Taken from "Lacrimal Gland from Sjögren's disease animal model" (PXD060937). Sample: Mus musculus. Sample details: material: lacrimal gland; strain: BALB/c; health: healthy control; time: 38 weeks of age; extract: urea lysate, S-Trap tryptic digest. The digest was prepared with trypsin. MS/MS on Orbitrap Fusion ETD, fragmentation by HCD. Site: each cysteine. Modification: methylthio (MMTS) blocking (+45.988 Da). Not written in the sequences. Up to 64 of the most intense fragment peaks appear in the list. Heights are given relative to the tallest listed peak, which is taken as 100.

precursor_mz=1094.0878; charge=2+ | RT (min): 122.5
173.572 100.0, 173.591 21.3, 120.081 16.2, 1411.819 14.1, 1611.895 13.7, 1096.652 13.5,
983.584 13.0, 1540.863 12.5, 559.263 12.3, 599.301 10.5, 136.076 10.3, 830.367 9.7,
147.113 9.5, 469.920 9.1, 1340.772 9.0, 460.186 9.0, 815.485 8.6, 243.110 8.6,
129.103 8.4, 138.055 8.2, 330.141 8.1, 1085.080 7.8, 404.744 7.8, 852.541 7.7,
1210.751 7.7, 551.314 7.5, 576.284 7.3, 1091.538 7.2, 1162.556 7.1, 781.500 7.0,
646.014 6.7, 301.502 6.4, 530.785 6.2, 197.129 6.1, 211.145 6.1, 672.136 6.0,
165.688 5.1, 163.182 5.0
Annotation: 120.081 is imm(F), 129.103 is y1-18, 147.113 is y1, 243.110 is b2, 330.141 is b3, 460.186 is b4-17, 576.284 is b5, 781.500 is y7, 830.367 is b8-17, 852.541 is y8, 983.584 is y9, 1085.080 is p-18^2, 1091.538 is b10, 1096.652 is y10, 1340.772 is y12, 1411.819 is y13, 1540.863 is y14, 1611.895 is y15
Interpretation: QNSFVAEAMLLMATILHLGK, 0.99
Mass error: +0.9 ppm
Matched intensity: 41%
Backbone bonds with an ion: 11 of 19
From protein: Coatomer subunit beta (Copb1, Q9JIF7)
Location: 578-597
Protein's organism: Mus musculus
Measured neutral mass: 2186.161 Da
Order not fixed by the main ion series: Q1-N2, F4-V5, M9-L10, T14-G19